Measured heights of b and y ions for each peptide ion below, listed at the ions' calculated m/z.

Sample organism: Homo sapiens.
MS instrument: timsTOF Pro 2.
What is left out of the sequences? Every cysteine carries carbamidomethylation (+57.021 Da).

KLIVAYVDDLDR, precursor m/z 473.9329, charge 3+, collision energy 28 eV
355.270,64 b3;
403.230,32 y3;
518.257,91 y4;
525.376,25 b5;
633.284,100 y5;
646.348,57 y11^2;
688.439,32 b6;
732.352,47 y6;
895.416,30 y7

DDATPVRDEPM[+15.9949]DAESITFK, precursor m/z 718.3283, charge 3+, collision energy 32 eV
231.061,48 b2;
298.176,38 y5^2;
302.098,54 b3;
395.229,32 y3;
403.146,71 b4;
435.701,45 b8^2;
508.313,35 y4;
577.774,39 y10^2;
595.345,22 y5;
599.267,32 b6;
724.388,38 y6;
755.368,28 b7;
795.425,27 y7;
827.393,36 y14^2;
875.919,100 y15^2;
879.878,5 b16^2;
910.452,29 y8;
926.443,29 y16^2;
961.962,38 y17^2;
999.438,23 b9;
1057.487,20 y9;
1154.540,16 y10

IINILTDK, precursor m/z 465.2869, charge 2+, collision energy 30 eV
262.140,27 y2;
341.218,20 b3;
363.187,49 y3;
454.302,24 b4;
476.271,18 y4;
589.356,20 y5;
703.398,100 y6;
783.461,17 b7;
816.483,46 y7

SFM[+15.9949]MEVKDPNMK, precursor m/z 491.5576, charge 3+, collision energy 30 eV
235.108,42 b2;
278.153,64 y2;
392.196,37 y3;
489.249,100 y4;
492.712,43 b8^2;
546.265,46 y9^2;
604.276,31 y5;
642.226,29 b5;
693.317,55 y11^2;
732.371,47 y6;
831.439,72 y7;
960.482,31 y8;
984.417,14 b8;
1091.522,31 y9;
1195.512,21 b10